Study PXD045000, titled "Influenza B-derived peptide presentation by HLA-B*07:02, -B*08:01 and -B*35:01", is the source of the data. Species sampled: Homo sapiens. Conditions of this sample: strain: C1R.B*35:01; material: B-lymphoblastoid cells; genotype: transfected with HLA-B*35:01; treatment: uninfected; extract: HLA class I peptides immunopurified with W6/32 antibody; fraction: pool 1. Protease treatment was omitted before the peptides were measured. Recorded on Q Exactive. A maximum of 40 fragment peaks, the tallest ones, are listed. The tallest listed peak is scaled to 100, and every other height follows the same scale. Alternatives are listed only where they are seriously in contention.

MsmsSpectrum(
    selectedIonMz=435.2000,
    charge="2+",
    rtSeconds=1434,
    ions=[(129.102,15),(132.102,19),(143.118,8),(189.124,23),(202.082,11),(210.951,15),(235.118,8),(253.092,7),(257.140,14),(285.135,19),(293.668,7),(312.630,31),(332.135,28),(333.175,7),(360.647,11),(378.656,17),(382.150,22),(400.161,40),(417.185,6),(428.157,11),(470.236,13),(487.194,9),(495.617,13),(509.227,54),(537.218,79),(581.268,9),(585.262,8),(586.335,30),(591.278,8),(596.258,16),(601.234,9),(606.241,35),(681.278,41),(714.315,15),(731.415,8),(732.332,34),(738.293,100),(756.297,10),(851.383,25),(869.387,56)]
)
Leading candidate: HFDHSGGL (0.99)
Calculated mass: 868.3828 Da; Share of listed intensity explained: 76%; Cleavages seen: 7 of 7; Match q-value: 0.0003; Protein's organism: Homo sapiens
Explained peaks:
132.102,y1+
189.124,y2+
333.175,y4+
470.236,y5+
585.262,y6+
732.332,y7+
285.135,b2+
400.161,b3+
537.218,b4+
312.630,b5++
681.278,b6+
738.293,b7+
714.315,y7-H2O+
382.150,b3-H2O+
606.241,b5-H2O+
332.135,b6-H2O++
360.647,b7-H2O++
257.140,a2+
509.227,a4+
869.387,precursor+
202.082,int. SGG
253.092,int. DH
487.194,int. FDHS